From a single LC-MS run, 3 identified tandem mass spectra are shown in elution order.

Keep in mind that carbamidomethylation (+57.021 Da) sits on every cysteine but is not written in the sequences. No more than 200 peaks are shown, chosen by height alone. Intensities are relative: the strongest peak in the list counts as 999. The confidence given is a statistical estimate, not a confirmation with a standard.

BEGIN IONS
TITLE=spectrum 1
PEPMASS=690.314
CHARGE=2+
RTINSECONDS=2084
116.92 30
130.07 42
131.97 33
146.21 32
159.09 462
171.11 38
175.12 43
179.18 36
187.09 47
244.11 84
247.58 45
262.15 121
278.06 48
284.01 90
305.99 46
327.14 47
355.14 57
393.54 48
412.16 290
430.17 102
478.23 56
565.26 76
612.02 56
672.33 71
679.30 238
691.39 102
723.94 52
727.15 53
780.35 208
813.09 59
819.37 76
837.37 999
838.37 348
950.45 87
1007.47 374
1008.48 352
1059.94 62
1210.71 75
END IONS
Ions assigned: 159.09 = imm W, 171.11 = internal GL, 175.12 = y1+, 244.11 = internal GW, 262.15 = y2+, 355.14 = b3-H2O+, 412.16 = b4-H2O+, 430.17 = b4+, 478.23 = y4+, 565.26 = y5+, 679.30 = y6+, 780.35 = y7+, 819.37 = y8-H2O+, 837.37 = y8+, 838.37 = y8+ 13C, 950.45 = y9+, 1007.47 = y10+, 1008.48 = y10+ 13C
Putative IDs:
  Q[+0.9840]GWGLGTNSSESR (confidence 0.99)

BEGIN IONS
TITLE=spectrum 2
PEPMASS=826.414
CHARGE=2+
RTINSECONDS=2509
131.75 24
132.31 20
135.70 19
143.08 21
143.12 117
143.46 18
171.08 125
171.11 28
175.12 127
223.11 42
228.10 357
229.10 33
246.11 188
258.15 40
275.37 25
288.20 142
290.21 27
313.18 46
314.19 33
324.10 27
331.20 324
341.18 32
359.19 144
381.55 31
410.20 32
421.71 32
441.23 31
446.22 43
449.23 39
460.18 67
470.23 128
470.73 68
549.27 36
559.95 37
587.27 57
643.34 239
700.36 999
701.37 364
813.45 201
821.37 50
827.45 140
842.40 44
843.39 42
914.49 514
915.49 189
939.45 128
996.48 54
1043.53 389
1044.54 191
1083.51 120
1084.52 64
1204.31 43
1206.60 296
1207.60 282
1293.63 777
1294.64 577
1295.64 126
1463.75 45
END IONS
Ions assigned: 143.12 = internal GI-CO, 171.08 = b2-H2O+, 171.11 = internal GI, 175.12 = y1+, 228.10 = b3-H2O+, 229.10 = b3-H2O+ 13C, 246.11 = b3+, 258.15 = internal GIS, 288.20 = y2+, 331.20 = a4+, 341.18 = b4-H2O+, 359.19 = b4+, 446.22 = b5+, 449.23 = y8-NH3++, 643.34 = y5+, 700.36 = y6+, 701.37 = y6+ 13C, 813.45 = y7+, 821.37 = b8-H2O+, 914.49 = y8+, 915.49 = y8+ 13C, 1043.53 = y9+, 1044.54 = y9+ 13C, 1206.60 = y10+, 1207.60 = y10+ 13C, 1293.63 = y11+, 1294.64 = y11+ 13C, 1295.64 = y11+ 13C2, 1463.75 = y13+
Putative IDs:
  STGISYETLGPEELR (confidence 0.99)

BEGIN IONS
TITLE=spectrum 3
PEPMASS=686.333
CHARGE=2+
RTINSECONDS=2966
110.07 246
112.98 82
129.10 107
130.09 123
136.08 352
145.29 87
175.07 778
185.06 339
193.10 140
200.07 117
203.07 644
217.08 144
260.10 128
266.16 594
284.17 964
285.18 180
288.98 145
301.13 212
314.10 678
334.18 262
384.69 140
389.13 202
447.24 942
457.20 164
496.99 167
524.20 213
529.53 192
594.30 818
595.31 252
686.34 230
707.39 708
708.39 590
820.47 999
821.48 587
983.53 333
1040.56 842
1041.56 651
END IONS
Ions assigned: 110.07 = imm H, 129.10 = y1-H2O+, 130.09 = y1-NH3+, 136.08 = imm Y, 175.07 = a2+, 185.06 = b2-H2O+, 203.07 = b2+, 217.08 = internal SE, 266.16 = y2-H2O+, 284.17 = y2+, 285.18 = y2+ 13C, 301.13 = internal YH, 314.10 = b3-H2O+, 334.18 = internal GYL, 389.13 = b4+, 447.24 = y3+, 594.30 = y4+, 595.31 = y4+ 13C, 686.34 = precursor++, 707.39 = y5+, 708.39 = y5+ 13C, 820.47 = y6+, 821.48 = y6+ 13C, 983.53 = y7+, 1040.56 = y8+, 1041.56 = y8+ 13C
Putative IDs:
  DSEGYLLFYHK (confidence 0.99)

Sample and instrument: Taxon: Homo sapiens. Precursor fragmentation: HCD.